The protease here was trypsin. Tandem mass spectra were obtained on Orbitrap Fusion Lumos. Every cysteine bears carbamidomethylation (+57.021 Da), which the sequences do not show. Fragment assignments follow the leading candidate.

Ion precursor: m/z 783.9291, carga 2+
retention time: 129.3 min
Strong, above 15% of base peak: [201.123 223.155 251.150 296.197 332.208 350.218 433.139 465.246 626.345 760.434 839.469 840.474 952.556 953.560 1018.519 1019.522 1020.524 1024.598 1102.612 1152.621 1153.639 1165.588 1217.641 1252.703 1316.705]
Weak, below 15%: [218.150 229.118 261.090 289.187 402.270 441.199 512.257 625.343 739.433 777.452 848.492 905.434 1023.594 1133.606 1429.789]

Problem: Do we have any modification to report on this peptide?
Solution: No, there is none to report.

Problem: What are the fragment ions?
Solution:
201.12 → y2-NH3
218.15 → y2
223.16 → a2
229.12 → int(ID)
251.15 → b2
289.19 → y3
332.21 → b3-H2O
350.22 → b3
402.27 → y4
441.20 → int(DPID)
465.25 → b4
777.45 → y7
905.43 → b8
1018.52 → b9
1102.61 → y10
1165.59 → b10
1217.64 → y11
1316.71 → y12
1429.79 → y13

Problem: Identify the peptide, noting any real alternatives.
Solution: HLVDPIDDLFLAAK
How sure: 99%
Likely interfering peptide: ISIVEALTLLNNHK (2+), giving y4 512.26, y5 625.34, y7 839.47, y8 952.56, y9 1023.59